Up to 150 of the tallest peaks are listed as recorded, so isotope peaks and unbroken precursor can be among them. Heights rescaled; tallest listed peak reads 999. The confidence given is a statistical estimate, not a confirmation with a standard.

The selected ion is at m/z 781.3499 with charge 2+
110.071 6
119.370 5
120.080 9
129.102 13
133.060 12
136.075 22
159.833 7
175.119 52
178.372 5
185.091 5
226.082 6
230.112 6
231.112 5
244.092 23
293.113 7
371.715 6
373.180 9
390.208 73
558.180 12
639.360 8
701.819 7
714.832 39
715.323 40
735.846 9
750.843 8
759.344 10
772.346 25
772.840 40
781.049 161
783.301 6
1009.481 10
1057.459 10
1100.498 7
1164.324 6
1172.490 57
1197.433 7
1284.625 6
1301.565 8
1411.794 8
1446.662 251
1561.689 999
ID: DQYELLC(+57.02)LDNTR with a sodium ion in place of a proton (+21.982 Da); the site is not settled
Est. probability: 90%
Lower-ranked matches: none
Protein: Serotransferrin (TF, P02787) | Protein positions: 240-251 | Organism: Homo sapiens | Neutral mass: 1560.685 Da
Peak assignments: imm Y = 136.075, y1 = 175.119, b2-H2O = 226.082, b2 = 244.092, y3-NH3 = 373.180, y3 = 390.208, b4 = 558.180, y11-H2O^2+ = 714.832, y11-NH3^2+ = 715.323, parent-H2O^2+ = 772.346, parent-NH3^2+ = 772.840, b8 = 1057.459, b9 = 1172.490, y10-NH3 = 1301.565, y11 = 1446.662, parent = 1561.689

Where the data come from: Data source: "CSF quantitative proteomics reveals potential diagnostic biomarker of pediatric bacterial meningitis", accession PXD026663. The sample comes from Homo sapiens. The sample: material: cerebrospinal fluid. Digestion was done with trypsin. Analysis was carried out on Q Exactive. Peaks come from MaxQuant's processed lists, in which most multiply charged fragments are given as 1+.